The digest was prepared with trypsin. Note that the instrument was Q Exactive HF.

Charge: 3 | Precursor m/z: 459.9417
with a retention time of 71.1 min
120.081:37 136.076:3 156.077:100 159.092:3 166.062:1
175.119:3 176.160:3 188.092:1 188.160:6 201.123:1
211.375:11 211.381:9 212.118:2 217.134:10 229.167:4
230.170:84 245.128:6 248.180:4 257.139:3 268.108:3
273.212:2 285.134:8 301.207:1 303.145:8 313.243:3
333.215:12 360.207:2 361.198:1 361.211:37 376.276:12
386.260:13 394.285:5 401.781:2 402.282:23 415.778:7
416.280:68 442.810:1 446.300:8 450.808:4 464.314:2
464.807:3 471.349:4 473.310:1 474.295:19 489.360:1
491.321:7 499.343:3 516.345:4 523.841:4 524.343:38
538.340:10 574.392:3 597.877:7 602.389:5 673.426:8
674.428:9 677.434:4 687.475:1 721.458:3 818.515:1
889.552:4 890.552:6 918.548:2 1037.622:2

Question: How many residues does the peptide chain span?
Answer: Peptide length = 7 residues.

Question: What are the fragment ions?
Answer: 156.077 (y1 +H) | 303.145 (y2 +F) | 361.211 (b1 +(+229.16)-M) | 474.295 (b2 +I) | 416.280 (b3^2+ +K(+229.16)) | 464.807 (b4^2+ +P) | 538.340 (b5^2+ +F) | 285.134 (y2-H2O) | 333.215 (a1) | 446.300 (a2) | 217.134 (int(PF-CO)) | 245.128 (int(PF)) | 471.349 (int(IK(+229.16))) | 602.389 (int(K(+229.16)PF)) | 120.081 (F immonium) | 230.170 (whole tag)

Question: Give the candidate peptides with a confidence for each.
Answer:
1. (+229.16)-MIK(+229.16)PFFH (prob. 98%)